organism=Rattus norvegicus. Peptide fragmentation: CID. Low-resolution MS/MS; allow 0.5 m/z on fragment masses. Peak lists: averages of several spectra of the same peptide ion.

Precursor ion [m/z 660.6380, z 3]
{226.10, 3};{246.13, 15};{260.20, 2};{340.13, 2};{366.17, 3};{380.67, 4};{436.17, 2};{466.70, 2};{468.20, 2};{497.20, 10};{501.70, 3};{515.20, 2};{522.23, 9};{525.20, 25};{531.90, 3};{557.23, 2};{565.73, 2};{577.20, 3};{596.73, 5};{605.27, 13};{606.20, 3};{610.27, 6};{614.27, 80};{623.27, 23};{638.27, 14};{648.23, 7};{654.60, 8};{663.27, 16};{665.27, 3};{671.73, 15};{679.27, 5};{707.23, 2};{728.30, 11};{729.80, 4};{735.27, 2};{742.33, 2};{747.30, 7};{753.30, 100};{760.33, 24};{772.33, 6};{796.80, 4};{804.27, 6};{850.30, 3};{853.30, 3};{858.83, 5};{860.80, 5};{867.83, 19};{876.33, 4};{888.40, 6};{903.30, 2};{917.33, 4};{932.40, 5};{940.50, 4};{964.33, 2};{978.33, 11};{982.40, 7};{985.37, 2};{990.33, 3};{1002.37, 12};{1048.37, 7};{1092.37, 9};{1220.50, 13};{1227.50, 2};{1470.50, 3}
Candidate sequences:
- Q(pyro)FEHLDPQNQHTFEAR - almost certain, 99%
Modifications: cyclisation to pyroglutamate on Q1 | Calculated monoisotopic mass: 1978.8922 Da | Share of listed intensity explained: 79% | Bond coverage: 12 of 15 | Protein: Nucleobindin-1 (Nucb1, Q63083) | Protein positions: 136-151 | Organism: Rattus norvegicus | Order taken from the database: Q1-E3, F13-E14
Peaks accounted for: 246.13 (y2), 522.23 (y4), 623.27 (y5), 760.33 (y6), 380.67 (y6++), 888.40 (y7), 1002.37 (y8), 501.70 (y8++), 1227.50 (y10), 614.27 (y10++), 671.73 (y11++), 728.30 (y12++), 796.80 (y13++), 525.20 (b4), 638.27 (b5), 753.30 (b6), 850.30 (b7), 978.33 (b8), 1092.37 (b9), 1220.50 (b10), 679.27 (b11++), 729.80 (b12++), 867.83 (b14++), 903.30 (b15++), 742.33 (y6-H2O), 735.27 (b6-H2O), 858.83 (b14-H2O++), 497.20 (a4), 610.27 (a5), 605.27 (y5-H2O or y10-H2O++), 663.27 (y11-NH3++ or y11-H2O++)